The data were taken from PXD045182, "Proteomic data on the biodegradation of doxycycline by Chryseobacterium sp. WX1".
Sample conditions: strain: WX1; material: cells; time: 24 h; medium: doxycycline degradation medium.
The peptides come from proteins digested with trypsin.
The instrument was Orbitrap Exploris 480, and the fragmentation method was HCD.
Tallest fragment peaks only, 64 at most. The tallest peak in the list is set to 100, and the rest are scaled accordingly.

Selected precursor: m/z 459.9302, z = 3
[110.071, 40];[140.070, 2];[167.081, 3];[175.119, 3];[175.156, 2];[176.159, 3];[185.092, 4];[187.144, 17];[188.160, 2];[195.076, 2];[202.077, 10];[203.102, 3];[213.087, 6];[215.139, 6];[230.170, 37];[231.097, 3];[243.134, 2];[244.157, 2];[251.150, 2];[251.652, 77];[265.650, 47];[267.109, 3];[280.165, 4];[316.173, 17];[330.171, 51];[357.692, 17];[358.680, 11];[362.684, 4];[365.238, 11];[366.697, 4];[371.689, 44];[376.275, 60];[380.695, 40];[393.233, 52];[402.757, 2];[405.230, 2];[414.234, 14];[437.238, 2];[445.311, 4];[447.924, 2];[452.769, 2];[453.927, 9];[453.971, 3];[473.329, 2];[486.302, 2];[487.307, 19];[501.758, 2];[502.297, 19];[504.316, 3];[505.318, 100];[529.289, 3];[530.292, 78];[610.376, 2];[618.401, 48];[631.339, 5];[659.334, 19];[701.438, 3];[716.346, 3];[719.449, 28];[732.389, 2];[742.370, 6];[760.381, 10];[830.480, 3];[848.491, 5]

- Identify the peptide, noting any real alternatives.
  [+229.1629]-YHETLEK[+229.1629], firm

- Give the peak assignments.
  imm(H)	110.071
internal-TL-CO	187.144
internal-ET-CO	203.102
internal-ET-H2O	213.087
internal-TL	215.139
cleaved tag	230.170
internal-ET	231.097
internal-LE	243.134
y2-H2O++	244.157
b2++	265.650
internal-HE	267.109
b3++	330.171
a1+	365.238
b4-H2O++	371.689
y1+	376.275
b4++	380.695
b1+	393.233
b5++	437.238
p-H2O+++	453.927
y2-H2O+	487.307
b6++	501.758
a2+	502.297
y2+	505.318
b2+	530.292
y3+	618.401
a3+	631.339
b3+	659.334
y4-H2O+	701.438
y4+	719.449
a4+	732.389
b4-H2O+	742.370
b4+	760.381
y5-H2O+	830.480
y5+	848.491

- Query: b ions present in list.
  b1, b2, b3, b4, b5 and b6.

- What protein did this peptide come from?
  Trehalase (EU348_06020, A0A411DK96, Chryseobacterium indologenes), residues 195 to 201.